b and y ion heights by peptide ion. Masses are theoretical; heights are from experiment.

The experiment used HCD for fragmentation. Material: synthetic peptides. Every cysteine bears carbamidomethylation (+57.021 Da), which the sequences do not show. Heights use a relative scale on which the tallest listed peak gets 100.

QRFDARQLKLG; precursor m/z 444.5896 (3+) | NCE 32
189.12[19] y2|285.17[5] b2|317.22[3] y3|387.70[12] b6^2+|393.25[21] y7^2+|432.24[1] b3|450.77[1] y8^2+|451.73[22] b7^2+
508.28[25] b8^2+|524.30[1] y9^2+|547.26[68] b4|572.32[100] b9^2+|618.30[2] b5

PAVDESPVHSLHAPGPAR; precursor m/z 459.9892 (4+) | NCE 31
169.10[27] b2|175.12[13] y1|249.15[63] y5^2+|268.17[10] b3|284.66[4] y6^2+|343.21[17] y3|383.19[9] b4|400.23[30] y4
413.56[5] y12^3+|423.88[26] b12^3+|453.25[10] y9^2+|466.73[8] b9^2+|497.28[100] y5|510.24[15] b10^2+|512.24[9] b5|521.78[23] y10^2+
566.79[14] b11^2+|568.32[14] y6|619.84[14] y12^2+|635.31[14] b12^2+|663.36[16] y13^2+|670.83[8] b13^2+|705.38[9] y7|719.36[8] b14^2+
785.39[18] y15^2+|1132.56[7] b11

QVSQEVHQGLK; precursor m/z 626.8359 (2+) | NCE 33
147.11[36] y1|228.13[27] b2|315.17[10] b3|317.22[26] y3|445.28[18] y4|513.27[46] y9^2+|553.78[11] b10^2+|582.34[60] y5
681.40[23] y6|810.45[43] y7|938.51[18] y8|1025.54[100] y9

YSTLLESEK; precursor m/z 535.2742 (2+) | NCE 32
147.11[18] y1|251.10[39] b2|276.16[10] y2|303.16[1] y5^2+|352.15[5] b3|359.70[6] y6^2+|363.19[53] y3|410.23[2] y7^2+
465.23[2] b4|492.23[47] y4|578.32[1] b5|605.31[100] y5|718.40[54] y6|819.45[86] y7|906.48[63] y8

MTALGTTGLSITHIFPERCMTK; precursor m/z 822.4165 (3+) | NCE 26
147.11[3] y1|233.10[11] b2|304.13[20] b3|417.22[4] b4|575.29[3] b6|659.82[3] y10^2+|710.35[3] y11^2+|810.41[14] y13^2+
866.95[3] y14^2+|895.46[18] y15^2+|921.43[6] y7|945.98[32] y16^2+|996.51[28] y17^2+|1025.02[100] y18^2+|1068.50[6] y8|1081.56[35] y19^2+
1117.08[33] y20^2+|1167.60[9] y21^2+

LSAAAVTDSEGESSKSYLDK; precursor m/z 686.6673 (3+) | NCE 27
147.11[23] y1|201.12[33] b2|272.16[21] b3|343.20[21] b4|414.23[14] b5|557.27[12] y10^2+|665.31[42] y12^2+|722.83[22] y13^2+
773.35[100] y14^2+|822.88[55] y15^2+|858.40[80] y16^2+|893.92[42] y17^2+|929.44[80] y18^2+|972.96[41] y19^2+|1113.54[21] y10